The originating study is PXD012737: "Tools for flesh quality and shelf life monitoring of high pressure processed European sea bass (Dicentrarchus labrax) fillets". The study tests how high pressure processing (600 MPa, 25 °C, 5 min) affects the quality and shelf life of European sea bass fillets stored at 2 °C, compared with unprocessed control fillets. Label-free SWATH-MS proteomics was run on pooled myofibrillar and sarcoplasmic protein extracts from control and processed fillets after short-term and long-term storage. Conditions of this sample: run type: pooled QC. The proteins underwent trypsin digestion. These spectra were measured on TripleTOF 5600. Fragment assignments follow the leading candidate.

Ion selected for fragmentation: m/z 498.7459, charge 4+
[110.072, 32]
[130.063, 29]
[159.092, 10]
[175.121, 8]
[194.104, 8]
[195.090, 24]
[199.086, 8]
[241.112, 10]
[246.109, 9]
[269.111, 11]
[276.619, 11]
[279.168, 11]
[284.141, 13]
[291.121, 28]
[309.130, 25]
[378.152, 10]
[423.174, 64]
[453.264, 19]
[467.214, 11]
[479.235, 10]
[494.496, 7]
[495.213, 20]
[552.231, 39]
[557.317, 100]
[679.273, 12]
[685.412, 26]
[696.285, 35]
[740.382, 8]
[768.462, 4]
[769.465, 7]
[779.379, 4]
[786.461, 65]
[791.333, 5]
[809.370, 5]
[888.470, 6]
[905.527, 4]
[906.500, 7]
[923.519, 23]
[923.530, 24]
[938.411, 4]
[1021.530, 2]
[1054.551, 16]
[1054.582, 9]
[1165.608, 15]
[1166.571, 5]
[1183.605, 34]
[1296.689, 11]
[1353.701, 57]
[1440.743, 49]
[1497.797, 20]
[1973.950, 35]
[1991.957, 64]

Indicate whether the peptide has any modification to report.
Modifications to report: none.

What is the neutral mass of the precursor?
M = (m/z − 1.00728) × 4 = 1990.954 Da.

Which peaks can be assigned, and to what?
y4: 557.317
y6: 786.461
precursor: 1991.957
y11: 1353.701
y12: 1440.743
b5: 552.231
b7: 696.285
y9: 1183.605
Imm-H: 110.072
b3-H2O: 291.121
y5: 685.412
b3: 309.130
b2: 195.090
y7: 923.519
b4: 495.213
y7-H2O 2+: 453.264
y8: 1054.551
internal PW: 284.141
y10: 1296.689
a4: 467.214
b5 2+: 276.619
Imm-W: 159.092
y1: 175.121
y13-H2O 2+: 740.382
precursor-NH3 4+: 494.496
y7-NH3: 906.500
b8: 809.370
y9-NH3: 1166.571
b9: 938.411

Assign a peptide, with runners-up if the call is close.
- HGNWGSGLEMHTKPWVR (confidence 99%)

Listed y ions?
y1, y4, y5, y6, y7, y8, y9, y10, y11 and y12.

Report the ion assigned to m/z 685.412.
m/z 685.412: y5, the last 5 residues (KPWVR), charge 1+.

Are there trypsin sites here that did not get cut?
None.

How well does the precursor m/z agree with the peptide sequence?
m/z calculated: 498.7469. Resulting error: -2.0 ppm.